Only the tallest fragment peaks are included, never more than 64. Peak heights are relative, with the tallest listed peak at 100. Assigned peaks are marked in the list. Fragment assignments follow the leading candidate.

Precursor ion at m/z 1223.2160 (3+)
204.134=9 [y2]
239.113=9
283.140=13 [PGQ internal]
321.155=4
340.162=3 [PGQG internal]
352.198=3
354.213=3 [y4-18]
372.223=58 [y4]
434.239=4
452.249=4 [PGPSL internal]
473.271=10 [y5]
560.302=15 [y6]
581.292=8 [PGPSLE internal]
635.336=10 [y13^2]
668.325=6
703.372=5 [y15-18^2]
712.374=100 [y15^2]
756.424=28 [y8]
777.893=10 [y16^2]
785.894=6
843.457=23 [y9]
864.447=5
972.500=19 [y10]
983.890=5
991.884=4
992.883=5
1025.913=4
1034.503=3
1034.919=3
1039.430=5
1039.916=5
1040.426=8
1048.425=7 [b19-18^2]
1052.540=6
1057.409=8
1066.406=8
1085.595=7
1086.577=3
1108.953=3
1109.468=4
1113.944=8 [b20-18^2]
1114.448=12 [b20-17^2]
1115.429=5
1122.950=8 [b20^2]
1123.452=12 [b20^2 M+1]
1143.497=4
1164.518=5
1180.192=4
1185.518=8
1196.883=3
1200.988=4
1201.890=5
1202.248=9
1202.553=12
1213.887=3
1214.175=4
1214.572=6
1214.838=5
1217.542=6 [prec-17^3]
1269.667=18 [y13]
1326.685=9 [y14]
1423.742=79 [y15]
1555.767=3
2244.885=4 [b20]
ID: HLC[Carbamidomethyl]DVEIPGQGPMC[Carbamidomethyl]ESN[Deamidated]STMPGPSLESPVSTPAGK
Chance of being right: 50%
Close rivals: HLC[Carbamidomethyl]DVEIPGQ[Deamidated]GPMC[Carbamidomethyl]ESNSTMPGPSLESPVSTPAGK [35%]
The doubt is over which residue is modified.

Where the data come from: This sample is of Homo sapiens origin. Peptide fragmentation: HCD.